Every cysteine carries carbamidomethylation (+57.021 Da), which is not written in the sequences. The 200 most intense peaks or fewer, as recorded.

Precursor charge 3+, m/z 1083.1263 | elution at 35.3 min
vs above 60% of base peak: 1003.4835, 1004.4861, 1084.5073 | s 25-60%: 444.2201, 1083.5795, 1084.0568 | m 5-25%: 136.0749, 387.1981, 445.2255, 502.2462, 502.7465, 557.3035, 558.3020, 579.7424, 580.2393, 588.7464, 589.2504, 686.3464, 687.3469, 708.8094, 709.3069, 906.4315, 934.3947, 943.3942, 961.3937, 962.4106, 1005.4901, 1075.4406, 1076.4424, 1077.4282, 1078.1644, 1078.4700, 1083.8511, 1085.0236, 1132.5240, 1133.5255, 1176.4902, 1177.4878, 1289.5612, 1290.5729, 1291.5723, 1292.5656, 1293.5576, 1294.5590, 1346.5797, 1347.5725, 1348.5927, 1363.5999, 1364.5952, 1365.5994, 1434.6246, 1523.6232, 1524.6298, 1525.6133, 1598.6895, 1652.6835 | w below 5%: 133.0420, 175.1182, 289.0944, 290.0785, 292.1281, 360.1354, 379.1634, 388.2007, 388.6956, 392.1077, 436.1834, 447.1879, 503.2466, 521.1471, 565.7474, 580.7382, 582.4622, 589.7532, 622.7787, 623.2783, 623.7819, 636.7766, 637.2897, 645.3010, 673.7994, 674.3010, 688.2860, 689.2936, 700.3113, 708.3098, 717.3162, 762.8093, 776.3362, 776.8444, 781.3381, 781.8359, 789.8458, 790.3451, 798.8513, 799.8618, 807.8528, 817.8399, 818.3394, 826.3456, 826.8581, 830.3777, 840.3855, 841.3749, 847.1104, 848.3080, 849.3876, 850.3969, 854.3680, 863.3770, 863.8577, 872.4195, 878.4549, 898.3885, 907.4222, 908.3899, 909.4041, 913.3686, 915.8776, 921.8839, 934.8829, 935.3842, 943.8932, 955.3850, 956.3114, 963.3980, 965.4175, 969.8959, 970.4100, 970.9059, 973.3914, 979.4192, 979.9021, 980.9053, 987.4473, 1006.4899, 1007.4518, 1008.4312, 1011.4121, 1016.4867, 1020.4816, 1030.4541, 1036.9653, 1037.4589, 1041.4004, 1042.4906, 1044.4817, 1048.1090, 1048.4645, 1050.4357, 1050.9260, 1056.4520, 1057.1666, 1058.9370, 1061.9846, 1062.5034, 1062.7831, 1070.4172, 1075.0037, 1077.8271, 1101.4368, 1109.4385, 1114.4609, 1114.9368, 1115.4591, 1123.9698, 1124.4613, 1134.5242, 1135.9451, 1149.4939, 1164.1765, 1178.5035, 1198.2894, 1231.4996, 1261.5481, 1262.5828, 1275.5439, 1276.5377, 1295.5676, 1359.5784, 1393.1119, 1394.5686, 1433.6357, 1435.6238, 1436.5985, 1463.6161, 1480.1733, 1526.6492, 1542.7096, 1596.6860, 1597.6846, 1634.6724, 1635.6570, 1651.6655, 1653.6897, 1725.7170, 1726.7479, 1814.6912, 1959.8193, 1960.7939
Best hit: GGCEQRCLNTLGSYQCACEPGYELGPDR
How sure: firm, 99%
Mods: only the fixed ones; Monoisotopic mass: 3246.3587 Da; Precursor mass error: -0.5 ppm; Share of listed intensity explained: 55%; Order taken from the database: G1-R6, G21-Y22, P26-D27
Assigned peaks: 175.1182 [y1+], 387.1981 [y3+], 444.2201 [y4+], 557.3035 [y5+], 686.3464 [y6+], 906.4315 [y8+], 1003.4835 [y9+], 502.2462 [y9++], 1132.5240 [y10+], 1292.5656 [y11+], 1363.5999 [y12+], 1523.6232 [y13+], 1651.6655 [y14+], 826.3456 [y14++], 979.9021 [y17++], 688.2860 [b6+], 848.3080 [b7+], 961.3937 [b8+], 1075.4406 [b9+], 1176.4902 [b10+], 588.7464 [b10++], 1289.5612 [b11+], 1346.5797 [b12+], 673.7994 [b12++], 1433.6357 [b13+], 717.3162 [b13++], 1596.6860 [b14+], 798.8513 [b14++], 1275.5439 [y11-NH3+], 1634.6724 [y14-NH3+], 817.8399 [y14-NH3++], 943.3942 [b8-H2O+], 579.7424 [b10-H2O++], 580.2393 [b10-NH3++], 636.7766 [b11-NH3++], 708.3098 [b13-H2O++], 708.8094 [b13-NH3++], 789.8458 [b14-H2O++], 854.3680 [b15-NH3++], 969.8959 [b17-NH3++], 289.0944 [internal QC], 290.0785 [internal CE], 292.1281 [internal YQ], 360.1354 [internal QCA], 379.1634 [internal SYQ], 392.1077 [internal CAC], 436.1834 [internal GSYQ], 447.1879 [internal EPGY], 521.1471 [internal CACE], 133.0420 [immonium C(cam)], 136.0749 [immonium Y], 388.2007 [y3+ isotope], 445.2255 [y4+ isotope], 502.7465 [y9++ isotope], 503.2466 [y9++ 2nd isotope], 558.3020 [y5+ isotope], 580.7382 [b10-NH3++ isotope], 589.2504 [b10++ isotope], 589.7532 [b10++ 2nd isotope], 674.3010 [b12++ isotope], 687.3469 [y6+ isotope], 689.2936 [b6+ isotope], 709.3069 [b13-NH3++ isotope], 790.3451 [b14-H2O++ isotope], 818.3394 [y14-NH3++ isotope], 1004.4861 [y9+ isotope], 1005.4901 [y9+ 2nd isotope], 1006.4899 [y9+ 3rd isotope], 1076.4424 [b9+ isotope], 1133.5255 [y10+ isotope], 1134.5242 [y10+ 2nd isotope], 1276.5377 [y11-NH3+ isotope], 1290.5729 [b11+ isotope], 1291.5723 [b11+ 2nd isotope], 1293.5576 [y11+ isotope], 1294.5590 [y11+ 2nd isotope], 1295.5676 [y11+ 3rd isotope], 1347.5725 [b12+ isotope], 1364.5952 [y12+ isotope], 1365.5994 [y12+ 2nd isotope], 1524.6298 [y13+ isotope]

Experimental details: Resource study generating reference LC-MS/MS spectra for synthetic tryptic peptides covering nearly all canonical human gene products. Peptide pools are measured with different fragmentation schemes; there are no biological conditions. Sample details: run type: standard. Fragmented using HCD. Origin: chemical peptide synthesis.